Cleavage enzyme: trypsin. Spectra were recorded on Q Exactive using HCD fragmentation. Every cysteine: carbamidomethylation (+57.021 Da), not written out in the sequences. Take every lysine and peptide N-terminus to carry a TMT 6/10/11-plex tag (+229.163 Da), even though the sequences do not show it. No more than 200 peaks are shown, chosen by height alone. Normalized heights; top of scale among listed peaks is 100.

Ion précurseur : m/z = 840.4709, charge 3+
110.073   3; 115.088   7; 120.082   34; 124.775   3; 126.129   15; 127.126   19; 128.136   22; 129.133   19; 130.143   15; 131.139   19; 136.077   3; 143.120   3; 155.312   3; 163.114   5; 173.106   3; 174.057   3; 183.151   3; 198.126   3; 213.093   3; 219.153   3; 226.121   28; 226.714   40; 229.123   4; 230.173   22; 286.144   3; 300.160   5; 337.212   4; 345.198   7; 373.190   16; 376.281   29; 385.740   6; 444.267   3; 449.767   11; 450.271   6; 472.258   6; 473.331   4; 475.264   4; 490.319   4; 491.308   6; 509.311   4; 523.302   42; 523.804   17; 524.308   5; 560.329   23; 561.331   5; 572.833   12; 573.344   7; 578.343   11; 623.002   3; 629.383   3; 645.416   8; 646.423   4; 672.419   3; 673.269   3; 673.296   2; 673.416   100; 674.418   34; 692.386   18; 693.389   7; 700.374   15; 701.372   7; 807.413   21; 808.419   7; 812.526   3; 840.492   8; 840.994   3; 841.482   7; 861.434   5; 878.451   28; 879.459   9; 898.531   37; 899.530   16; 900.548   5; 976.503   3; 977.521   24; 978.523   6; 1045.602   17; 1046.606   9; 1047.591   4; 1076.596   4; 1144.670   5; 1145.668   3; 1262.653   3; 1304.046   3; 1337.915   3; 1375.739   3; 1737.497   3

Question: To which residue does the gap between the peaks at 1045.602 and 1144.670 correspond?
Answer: Gap 99.068: valine (V), residue mass 99.068.

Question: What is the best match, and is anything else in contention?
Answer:
  TTQIPQFVLDAVVADNSDK | near certain, 99%

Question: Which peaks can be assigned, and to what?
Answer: y1 376.281 | y2 491.308 | y3 578.343 | y4 692.386 | y5 807.413 | y6 878.451 | y7 977.521 | y8 1076.596 | y10 1262.653 | y11 1375.739 | b3 560.329 | b4 673.416 | b6 898.531 | b7 1045.602 | b8 1144.670 | a4 645.416 | internal PQ-CO 198.126 | internal PQ 226.121 | internal LD 229.123 | internal DAV 286.144 | internal LDA 300.160 | internal PQF 373.190 | internal PQFV 472.258 | internal FVLD 475.264 | internal PQFVLD 700.374 | imm. F 120.082 | tag ion 230.173 | reporter 126.129 | reporter 127.126 | reporter 128.136 | reporter 129.133 | reporter 130.143 | reporter 131.139 | b3 M+1 561.331 | a4 M+1 646.423 | b4 M+1 674.418 | y4 M+1 693.389 | internal PQFVLD M+1 701.372 | y5 M+1 808.419 | y6 M+1 879.459 | b6 M+1 899.530 | b6 M+2 900.548 | y7 M+1 978.523 | b7 M+1 1046.606 | b8 M+1 1145.668

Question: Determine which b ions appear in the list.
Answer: b3, b4, b6, b7 and b8.

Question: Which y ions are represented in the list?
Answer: y1, y2, y3, y4, y5, y6, y7, y8, y10 and y11.